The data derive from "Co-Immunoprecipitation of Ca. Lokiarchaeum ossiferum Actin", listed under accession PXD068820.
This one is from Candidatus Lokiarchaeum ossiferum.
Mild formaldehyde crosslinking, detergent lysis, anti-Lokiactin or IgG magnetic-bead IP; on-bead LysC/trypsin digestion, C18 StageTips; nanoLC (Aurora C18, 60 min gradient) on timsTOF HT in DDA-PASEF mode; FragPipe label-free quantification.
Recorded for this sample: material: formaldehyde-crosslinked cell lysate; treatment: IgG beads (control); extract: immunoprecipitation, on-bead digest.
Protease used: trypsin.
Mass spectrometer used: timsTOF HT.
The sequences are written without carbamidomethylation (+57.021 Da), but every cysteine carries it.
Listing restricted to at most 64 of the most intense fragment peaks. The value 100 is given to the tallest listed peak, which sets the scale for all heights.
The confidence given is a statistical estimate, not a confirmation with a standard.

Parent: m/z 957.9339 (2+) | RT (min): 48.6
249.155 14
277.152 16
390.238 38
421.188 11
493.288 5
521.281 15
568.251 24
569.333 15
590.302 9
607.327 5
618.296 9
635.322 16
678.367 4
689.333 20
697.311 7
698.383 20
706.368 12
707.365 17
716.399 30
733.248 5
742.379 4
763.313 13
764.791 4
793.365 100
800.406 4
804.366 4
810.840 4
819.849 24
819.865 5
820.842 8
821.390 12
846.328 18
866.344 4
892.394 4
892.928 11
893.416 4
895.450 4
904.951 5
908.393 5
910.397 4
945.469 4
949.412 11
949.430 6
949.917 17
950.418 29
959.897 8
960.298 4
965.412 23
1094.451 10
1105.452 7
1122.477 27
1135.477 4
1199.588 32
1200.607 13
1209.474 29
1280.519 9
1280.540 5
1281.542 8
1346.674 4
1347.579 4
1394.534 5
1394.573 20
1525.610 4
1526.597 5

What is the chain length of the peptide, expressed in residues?
17 residues in total.

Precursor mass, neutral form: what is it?
Take the m/z, subtract 1.00728, multiply what remains by 2, and you get 1913.853 Da.

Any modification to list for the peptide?
None to report.

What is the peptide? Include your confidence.
* YIIMNADEGDPGAFMDR (confidence 90%)

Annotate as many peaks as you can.
421.188 y3
568.251 y4
793.365 y7
908.393 y8
965.412 y9
1094.451 y10
1209.474 y11
1280.519 y12
1394.573 y13
1525.610 y14
763.313 y14++
819.849 y15++
277.152 b2
390.238 b3
521.281 b4
635.322 b5
706.368 b6
821.390 b7
950.418 b8
1122.477 b10
1347.579 b13
810.840 y15-H2O++
618.296 b5-NH3
689.333 b6-NH3
804.366 b7-NH3
1105.452 b10-NH3
249.155 a2
607.327 a5
678.367 a6
949.412 precursor-NH3++
949.917 precursor-NH3++ M+1

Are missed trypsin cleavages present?
No missed cleavages.

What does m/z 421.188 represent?
m/z 421.188 corresponds to y3, i.e. the last 3 residues (MDR), charge 1+.

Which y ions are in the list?
y3, y4, y7, y8, y9, y10, y11, y12, y13, y14 and y15.